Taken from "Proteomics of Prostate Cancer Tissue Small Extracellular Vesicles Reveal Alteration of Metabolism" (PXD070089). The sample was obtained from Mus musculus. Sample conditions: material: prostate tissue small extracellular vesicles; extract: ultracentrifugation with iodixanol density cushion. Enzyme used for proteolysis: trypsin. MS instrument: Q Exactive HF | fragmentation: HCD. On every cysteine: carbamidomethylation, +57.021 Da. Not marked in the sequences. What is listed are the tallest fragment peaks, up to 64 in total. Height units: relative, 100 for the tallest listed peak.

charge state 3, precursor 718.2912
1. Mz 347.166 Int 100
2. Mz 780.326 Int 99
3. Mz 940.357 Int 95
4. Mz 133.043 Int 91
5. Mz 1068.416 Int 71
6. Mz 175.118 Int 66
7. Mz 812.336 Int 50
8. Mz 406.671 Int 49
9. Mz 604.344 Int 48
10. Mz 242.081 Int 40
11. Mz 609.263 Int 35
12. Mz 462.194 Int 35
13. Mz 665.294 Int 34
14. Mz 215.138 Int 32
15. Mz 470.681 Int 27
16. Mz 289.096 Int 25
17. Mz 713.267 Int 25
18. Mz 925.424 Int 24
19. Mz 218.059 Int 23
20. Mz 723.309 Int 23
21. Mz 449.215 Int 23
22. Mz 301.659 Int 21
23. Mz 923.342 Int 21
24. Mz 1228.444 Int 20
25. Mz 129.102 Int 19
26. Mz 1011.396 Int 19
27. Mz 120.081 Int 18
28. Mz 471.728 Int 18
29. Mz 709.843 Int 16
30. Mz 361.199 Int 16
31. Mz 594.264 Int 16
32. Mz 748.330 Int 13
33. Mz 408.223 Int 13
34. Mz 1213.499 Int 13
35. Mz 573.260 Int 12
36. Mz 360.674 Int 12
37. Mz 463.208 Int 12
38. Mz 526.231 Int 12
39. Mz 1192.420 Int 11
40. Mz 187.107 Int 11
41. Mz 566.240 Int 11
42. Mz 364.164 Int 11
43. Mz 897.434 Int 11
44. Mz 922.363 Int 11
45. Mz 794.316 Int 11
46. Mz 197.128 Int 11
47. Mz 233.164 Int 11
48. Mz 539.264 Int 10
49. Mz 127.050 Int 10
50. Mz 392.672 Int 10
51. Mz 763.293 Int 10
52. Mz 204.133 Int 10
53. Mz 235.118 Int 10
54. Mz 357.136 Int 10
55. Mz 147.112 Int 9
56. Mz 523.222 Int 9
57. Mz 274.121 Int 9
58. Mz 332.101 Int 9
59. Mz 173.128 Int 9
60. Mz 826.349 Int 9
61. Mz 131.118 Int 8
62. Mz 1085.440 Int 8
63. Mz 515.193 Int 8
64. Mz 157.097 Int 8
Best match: VGDNHAAM(ox)LCGACGNFDGDR (99%)
Modifications: oxidation on M8 | Calculated mass: 2151.8521 Da | Precursor error: -0.1 ppm | Matched intensity: 68% | Bond coverage: 15 of 19 | Taxon: Mus musculus | Residues whose order the peaks leave open: V1-G2, D3-H5, G18-D19
Matched peaks:
1. Mz 347.166 Int 100 (y_3)
2. Mz 780.326 Int 99 (y_7)
3. Mz 940.357 Int 95 (y_8)
4. Mz 133.043 Int 91 (Imm-C(cam))
5. Mz 1068.416 Int 71 (y_10)
6. Mz 175.118 Int 66 (y_1)
7. Mz 812.336 Int 50 (b_8)
8. Mz 406.671 Int 49 (b_8++)
9. Mz 604.344 Int 48 (?)
10. Mz 242.081 Int 40 (?)
11. Mz 609.263 Int 35 (y_5)
12. Mz 462.194 Int 35 (y_4)
13. Mz 665.294 Int 34 (b_7)
14. Mz 215.138 Int 32 (?)
15. Mz 470.681 Int 27 (y_8++)
16. Mz 289.096 Int 25 (int CGA)
17. Mz 713.267 Int 25 (?)
18. Mz 925.424 Int 24 (b_9)
19. Mz 218.059 Int 23 (int CG)
20. Mz 723.309 Int 23 (y_6)
21. Mz 449.215 Int 23 (?)
22. Mz 301.659 Int 21 (?)
23. Mz 923.342 Int 21 (y_8-NH3)
24. Mz 1228.444 Int 20 (y_11)
25. Mz 129.102 Int 19 (a_2)
26. Mz 1011.396 Int 19 (y_9)
27. Mz 120.081 Int 18 (Imm-F)
28. Mz 471.728 Int 18 (?)
29. Mz 709.843 Int 16 (?)
30. Mz 361.199 Int 16 (?)
31. Mz 594.264 Int 16 (b_6)
32. Mz 748.330 Int 13 (?)
33. Mz 408.223 Int 13 (?)
34. Mz 1213.499 Int 13 (b_12)
35. Mz 573.260 Int 12 (?)
36. Mz 360.674 Int 12 (?)
37. Mz 463.208 Int 12 (b_9++)
38. Mz 526.231 Int 12 (?)
39. Mz 1192.420 Int 11 (?)
40. Mz 187.107 Int 11 (?)
41. Mz 566.240 Int 11 (?)
42. Mz 364.164 Int 11 (?)
43. Mz 897.434 Int 11 (?)
44. Mz 922.363 Int 11 (?)
45. Mz 794.316 Int 11 (b_8-H2O)
46. Mz 197.128 Int 11 (?)
47. Mz 233.164 Int 11 (?)
48. Mz 539.264 Int 10 (?)
49. Mz 127.050 Int 10 (?)
50. Mz 392.672 Int 10 (?)
51. Mz 763.293 Int 10 (y_7-NH3)
52. Mz 204.133 Int 10 (?)
53. Mz 235.118 Int 10 (?)
54. Mz 357.136 Int 10 (?)
55. Mz 147.112 Int 9 (?)
56. Mz 523.222 Int 9 (b_5)
57. Mz 274.121 Int 9 (int LC)
58. Mz 332.101 Int 9 (int CGN)
59. Mz 173.128 Int 9 (?)
60. Mz 826.349 Int 9 (?)
61. Mz 131.118 Int 8 (?)
62. Mz 1085.440 Int 8 (b_10)
63. Mz 515.193 Int 8 (?)
64. Mz 157.097 Int 8 (b_2)